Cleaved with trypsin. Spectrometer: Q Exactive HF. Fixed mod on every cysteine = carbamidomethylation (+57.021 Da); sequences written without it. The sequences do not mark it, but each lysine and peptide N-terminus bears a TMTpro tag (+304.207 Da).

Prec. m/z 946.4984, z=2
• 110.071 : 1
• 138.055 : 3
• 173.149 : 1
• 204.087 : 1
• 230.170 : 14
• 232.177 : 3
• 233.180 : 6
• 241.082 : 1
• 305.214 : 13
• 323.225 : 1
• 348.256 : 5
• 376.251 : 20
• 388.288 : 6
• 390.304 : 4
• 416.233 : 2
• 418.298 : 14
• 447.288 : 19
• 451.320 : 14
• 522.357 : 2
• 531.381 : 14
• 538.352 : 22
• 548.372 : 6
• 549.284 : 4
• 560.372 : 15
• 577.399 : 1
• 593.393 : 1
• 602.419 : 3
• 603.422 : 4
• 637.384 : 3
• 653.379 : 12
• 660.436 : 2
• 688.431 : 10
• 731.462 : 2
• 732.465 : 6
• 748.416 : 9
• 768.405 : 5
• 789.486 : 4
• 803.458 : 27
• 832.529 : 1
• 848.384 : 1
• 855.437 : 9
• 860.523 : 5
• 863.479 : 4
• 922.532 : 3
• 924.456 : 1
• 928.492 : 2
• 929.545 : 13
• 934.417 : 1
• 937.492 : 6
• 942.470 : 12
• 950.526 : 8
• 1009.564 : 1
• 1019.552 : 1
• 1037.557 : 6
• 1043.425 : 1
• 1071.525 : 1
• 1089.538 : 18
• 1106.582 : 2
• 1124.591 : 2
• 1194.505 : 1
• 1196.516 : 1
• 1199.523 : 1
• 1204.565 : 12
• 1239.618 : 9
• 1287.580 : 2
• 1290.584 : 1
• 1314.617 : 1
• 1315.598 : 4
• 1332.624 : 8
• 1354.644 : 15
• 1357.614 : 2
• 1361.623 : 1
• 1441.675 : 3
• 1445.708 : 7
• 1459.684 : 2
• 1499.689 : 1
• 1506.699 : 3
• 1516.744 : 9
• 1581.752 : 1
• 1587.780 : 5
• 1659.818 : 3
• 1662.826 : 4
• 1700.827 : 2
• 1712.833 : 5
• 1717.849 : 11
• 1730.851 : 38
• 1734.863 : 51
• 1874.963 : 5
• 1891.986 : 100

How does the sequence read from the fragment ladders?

A neutral mass of 1890.982 Da follows from the precursor at m/z 946.4984 with charge 2+.

y series from the C-terminal end, starting value H2O + H+ (19.018):
y1 451.320: +432.302 = K(+304.21)
y2 538.352: +87.032 = S
y3 653.379: +115.027 = D
y4 768.405: +115.026 = D
y5 855.437: +87.032 = S
y6 942.470: +87.033 = S
y7 1089.538: +147.068 = F
y8 1204.565: +115.027 = D
y9 1332.624: +128.059 = Q
y10 1445.708: +113.084 = L/I
y11 1516.744: +71.036 = A
Interval from the last y ion to the full peptide (MH+): 375.25 = A with the terminal +304.21

b ladder (N-terminus first), start = proton (1.007):
b1 376.251: +375.244 = A with the terminal +304.21
b2 447.288: +71.037 = A
b3 560.372: +113.084 = L/I
b4 688.431: +128.059 = Q
b5 803.458: +115.027 = D
b6 950.526: +147.068 = F
b7 1037.557: +87.031 = S
b8 1124.591: +87.034 = S
b9 1239.618: +115.027 = D
b10 1354.644: +115.026 = D
b11 1441.675: +87.031 = S
Subtracting water and the last b ion from MH+: 432.30 = K(+304.21)

The spectrum matches AALQDFSSDDSK, whose calculated mass is 1890.982 Da. Caveat: nothing in these steps tells L from I.

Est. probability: 99%
Ion assignments: 1891.986 [p]; 803.458 [b5]; 538.352 [y2]; 376.251 [b1]; 447.288 [b2]; 1089.538 [y7]; 560.372 [b3]; 1354.644 [b10]; 451.320 [y1]; 305.214 [cleaved tag]; 653.379 [y3]; 1204.565 [y8]; 942.470 [y6]; 688.431 [b4]; 1239.618 [b9]; 855.437 [y5]; 1516.744 [y11]; 950.526 [b6]; 1332.624 [y9]; 1445.708 [y10]; 937.492 [p-18(2+)]; 1037.557 [b7]; 768.405 [y4]; 348.256 [a1]; 1315.598 [y9-17]; 1441.675 [b11]; 922.532 [a6]; 1124.591 [b8]; 660.436 [a4]; 1106.582 [b8-18]; 1314.617 [y9-18]; 1071.525 [y7-18]; 1009.564 [a7]; 924.456 [y6-18]; 1019.552 [b7-18]